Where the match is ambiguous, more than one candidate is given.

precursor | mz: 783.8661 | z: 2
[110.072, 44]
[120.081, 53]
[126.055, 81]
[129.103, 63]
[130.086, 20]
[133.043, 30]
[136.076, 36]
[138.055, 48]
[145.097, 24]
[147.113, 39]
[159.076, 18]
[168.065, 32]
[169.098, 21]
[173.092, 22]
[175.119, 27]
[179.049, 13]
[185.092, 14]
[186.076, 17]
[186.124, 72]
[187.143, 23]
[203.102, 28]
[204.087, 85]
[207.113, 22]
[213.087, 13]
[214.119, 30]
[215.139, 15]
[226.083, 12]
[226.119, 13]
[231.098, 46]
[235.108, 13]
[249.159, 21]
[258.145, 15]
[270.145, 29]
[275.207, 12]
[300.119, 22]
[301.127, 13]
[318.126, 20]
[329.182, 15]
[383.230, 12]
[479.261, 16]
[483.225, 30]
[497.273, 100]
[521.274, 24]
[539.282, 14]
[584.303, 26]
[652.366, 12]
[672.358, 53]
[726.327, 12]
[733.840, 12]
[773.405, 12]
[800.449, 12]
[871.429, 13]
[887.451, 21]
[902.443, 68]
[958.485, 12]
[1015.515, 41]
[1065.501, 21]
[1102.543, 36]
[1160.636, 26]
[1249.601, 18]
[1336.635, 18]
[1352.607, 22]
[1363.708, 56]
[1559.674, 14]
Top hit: TESFSGANTPGEIEK
Reliability: 99%
Mods: none
Precursor mass error: -2.1 ppm
Share of listed intensity explained: 29%
Bond coverage: 9 of 14
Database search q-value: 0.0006
Source protein: Protein disulfide isomerase (GL50803_0029487, E2RTR8)
Position in protein: 213-227
Organism: Giardia intestinalis
Measured neutral mass: 1565.718 Da
Termini: one end was not made by the enzyme
Order not fixed by the main ion series: T1-E2, P10-E14
Assignments: y1+ at 147.113, y6+ at 672.358, y7+ at 773.405, y8+ at 887.451, y9+ at 958.485, y10+ at 1015.515, y11+ at 1102.543, y12+ at 1249.601, y13+ at 1336.635, b2+ at 231.098, b3+ at 318.126, y1-H2O+ at 129.103, y1-NH3+ at 130.086, y2-H2O+ at 258.145, b2-H2O+ at 213.087, b3-H2O+ at 300.119, a2+ at 203.102, F immonium at 120.081

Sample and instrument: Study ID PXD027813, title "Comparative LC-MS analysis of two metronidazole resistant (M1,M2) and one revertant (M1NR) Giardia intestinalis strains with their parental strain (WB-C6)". The sample analysed here came from Giardia lamblia ATCC 50803. The sample: material: trophozoite cells; medium: TYI-S-33; strain: WB-C6; genotype: parental, metronidazole sensitive. Enzyme used for proteolysis: trypsin. Spectra from Q Exactive Plus, fragmentation method HCD.